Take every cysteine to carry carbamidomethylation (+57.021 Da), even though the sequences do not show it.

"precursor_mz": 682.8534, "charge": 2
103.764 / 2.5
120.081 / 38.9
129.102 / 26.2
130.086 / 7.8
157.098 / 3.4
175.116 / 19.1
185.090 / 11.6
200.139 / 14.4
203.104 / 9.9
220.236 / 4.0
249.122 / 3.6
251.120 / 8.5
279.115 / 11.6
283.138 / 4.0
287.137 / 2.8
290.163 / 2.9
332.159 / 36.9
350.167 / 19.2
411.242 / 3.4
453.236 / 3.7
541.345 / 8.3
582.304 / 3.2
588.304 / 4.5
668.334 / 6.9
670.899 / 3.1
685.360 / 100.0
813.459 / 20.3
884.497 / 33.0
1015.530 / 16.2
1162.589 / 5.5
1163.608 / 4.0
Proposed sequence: TTFMAKPGQVER (near certain, 99%)
Molecular formula: C59H97N17O18S
Monoisotopic mass: 1363.6918 Da
Error: +0.3 ppm
Bond coverage: 7 of 11
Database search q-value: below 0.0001
Taxon: Streptococcus pneumoniae
Annotated peaks:
103.764 / 2.5 "none"
120.081 / 38.9 "immonium F"
129.102 / 26.2 "none"
130.086 / 7.8 "none"
157.098 / 3.4 "none"
175.116 / 19.1 "y1"
185.090 / 11.6 "b2-H2O"
200.139 / 14.4 "internal AK"
203.104 / 9.9 "b2"
220.236 / 4.0 "none"
249.122 / 3.6 "internal TF"
251.120 / 8.5 "internal FM-CO"
279.115 / 11.6 "internal FM"
283.138 / 4.0 "internal PGQ"
287.137 / 2.8 "y2-NH3"
290.163 / 2.9 "none"
332.159 / 36.9 "b3-H2O"
350.167 / 19.2 "b3"
411.242 / 3.4 "none"
453.236 / 3.7 "none"
541.345 / 8.3 "none"
582.304 / 3.2 "none"
588.304 / 4.5 "y5"
668.334 / 6.9 "y6-NH3"
670.899 / 3.1 "none"
685.360 / 100.0 "y6"
813.459 / 20.3 "y7"
884.497 / 33.0 "y8"
1015.530 / 16.2 "y9"
1162.589 / 5.5 "y10"
1163.608 / 4.0 "none"

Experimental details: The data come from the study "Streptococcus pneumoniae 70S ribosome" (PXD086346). The sample originates from Streptococcus pneumoniae TIGR4. Conditions of this sample: strain: TIGR4; material: purified 70S ribosome; genotype: wild type; extract: in-gel trypsin digest, three gel slices. Proteins were cut into peptides with trypsin. Data acquired on Q Exactive HF.